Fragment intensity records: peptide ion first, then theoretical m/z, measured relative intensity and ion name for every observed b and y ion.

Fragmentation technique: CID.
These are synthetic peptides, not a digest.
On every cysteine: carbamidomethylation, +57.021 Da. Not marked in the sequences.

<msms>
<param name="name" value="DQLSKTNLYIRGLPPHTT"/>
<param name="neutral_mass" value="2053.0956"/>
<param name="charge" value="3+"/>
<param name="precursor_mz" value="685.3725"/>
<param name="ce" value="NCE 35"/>
<m_z>221.113 244.093 357.177 358.172 439.746 444.209 455.225 496.288 532.275 552.278 572.304 577.819 634.362 665.362 666.867 673.352 695.378 722.383 741.907 751.920 787.394 800.446 805.954 849.470 878.484 900.479 906.012 917.502 968.026</m_z>
<relInt>0.010 0.080 0.040 0.020 0.010 0.040 0.010 0.020 0.020 0.140 0.020 0.020 0.030 0.150 0.250 1.000 0.030 0.010 0.080 0.390 0.020 0.080 0.060 0.200 0.020 0.010 0.120 0.230 0.020</relInt>
<ion>"y2" "b2" "b3" "y3" "y8++" "b4" "y4" "y9++" "b9++" "y5" "b5" "y10++" "y11++" "y6" "b11++" "b6" "b12++" "y7" "y13++" "b13++" "b7" "b14++" "y14++" "y15++" "y8" "b8" "y16++" "b16++" "b17++"</ion>
</msms>

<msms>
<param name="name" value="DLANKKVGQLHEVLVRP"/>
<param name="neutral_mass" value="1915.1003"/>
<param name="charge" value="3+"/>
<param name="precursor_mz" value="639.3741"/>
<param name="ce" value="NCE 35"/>
<m_z>229.118 272.172 300.155 371.240 413.743 414.198 425.251 477.772 481.793 484.324 534.314 542.293 545.822 574.333 583.393 602.844 623.867 667.365 670.388 687.914 712.435 716.899 751.962 769.457 773.441 808.983 822.975 826.478 844.502 849.494 901.044 954.537 962.578 1067.621 1147.658 1246.727</m_z>
<relInt>0.159 0.068 0.091 0.114 0.045 0.091 0.296 0.045 0.091 0.250 0.136 0.068 0.091 0.341 0.637 0.523 1.000 0.500 0.045 0.682 0.728 0.091 0.341 0.273 0.205 0.273 0.114 0.045 0.454 0.364 0.250 0.045 0.091 0.068 0.068 0.023</relInt>
<ion>"b2" "y2" "b3" "y3" "b8++" "b4" "y7++" "b9++" "y8++" "y4" "b10++" "b5" "y9++" "y10++" "y5" "b11++" "y11++" "b12++" "b6" "y12++" "y6" "b13++" "y13++" "b7" "b14++" "y14++" "b15++" "b8" "y15++" "y7" "y16++" "b9" "y8" "b10" "y10" "y11"</ion>
</msms>

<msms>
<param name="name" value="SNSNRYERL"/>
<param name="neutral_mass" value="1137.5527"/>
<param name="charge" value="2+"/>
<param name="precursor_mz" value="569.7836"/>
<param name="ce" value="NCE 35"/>
<m_z>202.082 280.133 288.203 289.114 368.709 403.157 417.246 426.186 469.246 504.236 526.268 559.258 580.309 722.322 736.410 850.453 851.364</m_z>
<relInt>0.050 0.010 0.240 0.040 0.020 0.040 0.100 0.050 0.130 1.000 0.110 0.060 0.130 0.060 0.010 0.010 0.470</relInt>
<ion>"b2" "b5++" "y2" "b3" "y5++" "b4" "y3" "b7++" "y7++" "b8++" "y8++" "b5" "y4" "b6" "y5" "y6" "b7"</ion>
</msms>

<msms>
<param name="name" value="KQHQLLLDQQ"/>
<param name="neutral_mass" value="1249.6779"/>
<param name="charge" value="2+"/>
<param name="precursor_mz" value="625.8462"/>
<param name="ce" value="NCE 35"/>
<m_z>257.161 275.135 374.727 390.162 394.220 431.269 488.782 497.769 503.246 522.278 552.812 561.799 616.330 635.362 729.414 748.446 857.473 861.531 976.557 994.532 1104.616 1122.590</m_z>
<relInt>0.150 0.090 0.020 0.130 0.070 0.030 0.140 0.090 0.230 0.120 0.480 0.090 1.000 0.140 0.120 0.380 0.090 0.440 0.510 0.110 0.300 0.030</relInt>
<ion>"b2" "y2" "b6++" "y3" "b3" "b7++" "b8++" "y8++" "y4" "b4" "b9++" "y9++" "y5" "b5" "y6" "b6" "y7" "b7" "b8" "y8" "b9" "y9"</ion>
</msms>

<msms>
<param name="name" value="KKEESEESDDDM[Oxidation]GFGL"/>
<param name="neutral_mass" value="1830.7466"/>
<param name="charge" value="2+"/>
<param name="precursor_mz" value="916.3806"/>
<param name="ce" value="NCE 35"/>
<m_z>336.192 386.240 393.213 515.282 540.249 602.314 655.276 720.278 731.357 748.788 770.303 822.323 850.833 852.333 860.400 885.329 947.432 972.362 1062.459 1101.404 1177.485 1230.447 1292.512 1317.479 1439.548 1446.521 1575.564</m_z>
<relInt>0.065 0.032 0.065 0.129 0.613 0.065 0.452 0.129 0.258 0.097 0.355 0.871 0.709 0.484 0.645 0.323 0.129 0.355 0.581 0.161 0.742 0.065 1.000 0.129 0.129 0.065 0.065</relInt>
<ion>"y3" "b3" "y4" "b4" "y5" "b5" "y6" "b12++" "b6" "b13++" "y7" "b14++" "b15++" "y15++" "b7" "y8" "b8" "y9" "b9" "y10" "b10" "y11" "b11" "y12" "b12" "y13" "y14"</ion>
</msms>

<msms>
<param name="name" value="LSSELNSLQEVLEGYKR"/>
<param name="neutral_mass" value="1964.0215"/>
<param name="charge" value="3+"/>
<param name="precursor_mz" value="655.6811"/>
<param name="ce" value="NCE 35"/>
<m_z>201.123 417.198 523.299 530.282 561.301 617.843 644.325 661.359 718.381 765.425 774.923 839.444 882.960 926.476</m_z>
<relInt>0.030 0.020 0.010 0.020 0.020 0.020 0.390 0.020 0.370 0.010 0.290 0.140 1.000 0.300</relInt>
<ion>"b2" "b4" "y4" "b5" "y9++" "y10++" "b6" "y11++" "y12++" "y6" "y13++" "y14++" "y15++" "y16++"</ion>
</msms>

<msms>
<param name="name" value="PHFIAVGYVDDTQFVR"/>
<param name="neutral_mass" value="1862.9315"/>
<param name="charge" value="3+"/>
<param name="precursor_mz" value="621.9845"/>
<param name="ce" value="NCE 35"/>
<m_z>274.187 275.161 325.685 361.703 421.256 440.712 443.235 490.246 495.271 549.314 550.282 566.309 571.777 600.288 607.796 649.822 650.362 658.320 665.377 685.341 722.398 741.883 765.389 795.883 815.417 845.417 880.416 883.947 885.462 979.484 984.530 1199.569</m_z>
<relInt>0.100 0.025 0.025 0.025 0.300 0.025 0.325 0.325 0.050 0.225 0.525 0.150 0.050 0.150 0.075 0.075 0.225 0.225 0.300 0.075 0.650 0.025 0.225 0.375 0.025 1.000 0.975 0.075 0.625 0.200 0.100 0.025</relInt>
<ion>"y2" "y4++" "y5++" "b7++" "y3" "y7++" "b8++" "y8++" "b4" "y4" "b10++" "b5" "y9++" "y10++" "b11++" "y11++" "y5" "b12++" "b6" "y12++" "b7" "y13++" "y6" "b14++" "y14++" "b15++" "y7" "y15++" "b8" "y8" "b9" "y10"</ion>
</msms>

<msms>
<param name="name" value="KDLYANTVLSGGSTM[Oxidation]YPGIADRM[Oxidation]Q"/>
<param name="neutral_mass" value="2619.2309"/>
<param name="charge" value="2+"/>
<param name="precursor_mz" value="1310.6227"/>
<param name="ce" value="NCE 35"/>
<m_z>450.213 565.240 636.277 806.383 903.435 905.473 1018.557 1066.499 1105.589 1164.070 1189.062 1237.588 1458.635 1515.657 1554.747 1602.689 1715.773 1717.810</m_z>
<relInt>0.222 0.111 0.222 0.111 1.000 0.556 0.556 0.333 0.333 0.111 0.111 0.444 0.111 0.333 0.111 0.444 0.333 0.667</relInt>
<ion>"y3" "y4" "y5" "y7" "y8" "b8" "b9" "y9" "b10" "b22++" "y22++" "b23++" "y13" "y14" "b15" "y15" "y16" "b16"</ion>
</msms>

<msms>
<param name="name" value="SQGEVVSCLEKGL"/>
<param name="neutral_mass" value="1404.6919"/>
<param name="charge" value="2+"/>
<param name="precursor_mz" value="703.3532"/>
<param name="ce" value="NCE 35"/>
<m_z>216.098 273.119 317.218 402.162 403.707 446.261 501.230 559.345 567.297 595.808 600.299 609.295 637.806 659.837 687.331 719.376 806.408 847.361 905.476 960.445 1004.544 1089.488 1133.587 1190.609 1217.583 1274.604</m_z>
<relInt>0.080 0.030 0.200 0.090 0.010 0.150 0.180 0.130 0.020 0.040 0.430 0.040 0.520 0.080 0.080 0.170 1.000 0.090 0.640 0.150 0.350 0.550 0.070 0.570 0.060 0.020</relInt>
<ion>"b2" "b3" "y3" "b4" "y7++" "y4" "b5" "y5" "y10++" "y11++" "b6" "b11++" "b12++" "y12++" "b7" "y6" "y7" "b8" "y8" "b9" "y9" "b10" "y10" "y11" "b11" "b12"</ion>
</msms>

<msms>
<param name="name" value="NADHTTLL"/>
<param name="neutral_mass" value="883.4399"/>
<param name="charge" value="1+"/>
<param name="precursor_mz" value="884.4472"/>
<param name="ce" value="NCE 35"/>
<m_z>438.173 539.221 584.340 640.269 699.367 753.353 770.404</m_z>
<relInt>0.090 0.190 0.120 0.250 0.060 1.000 0.030</relInt>
<ion>"b4" "b5" "y5" "b6" "y6" "b7" "y7"</ion>
</msms>

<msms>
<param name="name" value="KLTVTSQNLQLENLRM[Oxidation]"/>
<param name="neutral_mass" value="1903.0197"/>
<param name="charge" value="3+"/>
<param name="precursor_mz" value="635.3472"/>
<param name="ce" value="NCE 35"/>
<m_z>242.186 322.154 339.666 343.234 379.724 396.208 435.238 436.745 442.302 460.237 493.287 516.779 543.350 549.281 557.317 573.800 613.859 678.324 681.346 731.870 735.402 758.441 781.404 791.408 831.928 869.994 872.484 888.470 919.467 985.568 1032.551 1113.626 1226.710</m_z>
<relInt>0.030 0.180 0.020 0.030 0.010 0.140 0.110 0.080 0.120 0.080 0.360 0.070 0.130 0.530 0.290 0.040 0.300 0.810 0.070 0.130 0.140 0.090 0.030 0.940 0.050 1.000 0.220 0.040 0.350 0.150 0.020 0.100 0.010</relInt>
<ion>"b2" "y2" "y5++" "b3" "b7++" "y6++" "y3" "b8++" "b4" "y7++" "b9++" "y8++" "b5" "y4" "b10++" "y9++" "b11++" "y5" "y11++" "y12++" "b13++" "b7" "y13++" "y6" "y14++" "b15++" "b8" "y15++" "y7" "b9" "y8" "b10" "b11"</ion>
</msms>

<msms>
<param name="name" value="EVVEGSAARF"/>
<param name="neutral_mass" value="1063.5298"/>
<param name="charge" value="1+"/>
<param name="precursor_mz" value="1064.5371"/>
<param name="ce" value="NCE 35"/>
<m_z>457.229 464.262 514.251 551.294 608.315 672.320 737.358 743.357 836.426 899.458 935.495</m_z>
<relInt>0.015 0.030 0.015 0.030 1.000 0.045 0.045 0.030 0.045 0.612 0.478</relInt>
<ion>"b4" "y4" "b5" "y5" "y6" "b7" "y7" "b8" "y8" "b9" "y9"</ion>
</msms>

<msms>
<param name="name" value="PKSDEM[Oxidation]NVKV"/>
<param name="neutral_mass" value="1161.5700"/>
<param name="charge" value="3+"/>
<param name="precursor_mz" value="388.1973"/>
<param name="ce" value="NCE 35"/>
<m_z>118.086 214.611 226.155 246.181 303.668 345.250 352.650 368.189 409.671 428.214 459.293 469.218 523.253 533.266 557.257 606.328 917.403</m_z>
<relInt>0.071 0.286 0.143 0.286 0.143 0.286 0.214 0.214 1.000 0.357 0.857 0.143 0.786 0.428 0.071 0.143 0.357</relInt>
<ion>"y1" "b4++" "b2" "y2" "y5++" "y3" "b6++" "y6++" "b7++" "b4" "y4" "y8++" "b9++" "y9++" "b5" "y5" "b8"</ion>
</msms>

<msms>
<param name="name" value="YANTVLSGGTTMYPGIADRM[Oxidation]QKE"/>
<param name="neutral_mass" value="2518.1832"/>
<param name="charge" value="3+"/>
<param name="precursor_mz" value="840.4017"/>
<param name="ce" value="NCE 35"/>
<m_z>349.151 450.198 503.753 532.264 549.267 580.790 662.351 749.383 778.366 806.404 822.377 828.890 857.400 885.911 929.427 985.969 1035.503 1086.027 1143.049 1160.573</m_z>
<relInt>0.020 0.010 0.010 0.040 0.060 0.020 0.040 0.020 0.030 0.020 0.020 0.020 0.080 0.280 0.330 1.000 0.120 0.020 0.050 0.010</relInt>
<ion>"b3" "b4" "y8++" "y9++" "b5" "y10++" "b6" "b7" "y13++" "b8" "y6" "y14++" "y15++" "y16++" "y17++" "y18++" "y19++" "y20++" "y21++" "y10"</ion>
</msms>